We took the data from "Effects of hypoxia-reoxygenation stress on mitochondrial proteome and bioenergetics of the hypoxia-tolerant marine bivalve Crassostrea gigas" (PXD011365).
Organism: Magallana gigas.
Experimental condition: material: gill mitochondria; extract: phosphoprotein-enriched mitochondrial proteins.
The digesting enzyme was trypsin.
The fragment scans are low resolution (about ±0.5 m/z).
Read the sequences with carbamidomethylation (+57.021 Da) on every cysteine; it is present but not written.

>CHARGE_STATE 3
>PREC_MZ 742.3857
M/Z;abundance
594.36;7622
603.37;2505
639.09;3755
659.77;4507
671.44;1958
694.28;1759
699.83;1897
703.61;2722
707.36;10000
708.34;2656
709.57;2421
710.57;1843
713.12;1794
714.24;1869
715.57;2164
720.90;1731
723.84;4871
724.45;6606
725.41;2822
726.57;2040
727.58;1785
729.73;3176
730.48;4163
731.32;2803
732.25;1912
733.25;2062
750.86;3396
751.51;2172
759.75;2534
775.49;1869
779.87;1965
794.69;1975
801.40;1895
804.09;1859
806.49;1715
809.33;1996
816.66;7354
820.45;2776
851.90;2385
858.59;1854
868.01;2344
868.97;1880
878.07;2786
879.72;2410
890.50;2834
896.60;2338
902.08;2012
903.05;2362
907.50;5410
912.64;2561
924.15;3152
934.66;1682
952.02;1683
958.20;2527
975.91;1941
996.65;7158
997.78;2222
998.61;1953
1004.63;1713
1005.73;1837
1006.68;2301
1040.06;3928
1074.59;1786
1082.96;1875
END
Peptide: TPTISAGFTESLLSLIDNMSK
Confidence in the match: fairly confident
Modifications: none
Precursor mass error: +2.5 ppm
Backbone bonds with an ion: 8 of 20
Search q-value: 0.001
Interpreted peaks: {"594.36": "y5", "603.37": "b12^2+", "659.77": "b13^2+", "703.61": "b14^2+", "707.36": "y6", "708.34": "y6 iso1", "775.49": "b8", "816.66": "b16^2+", "820.45": "y7", "907.50": "y8", "996.65": "b19^2+", "1040.06": "b20^2+"}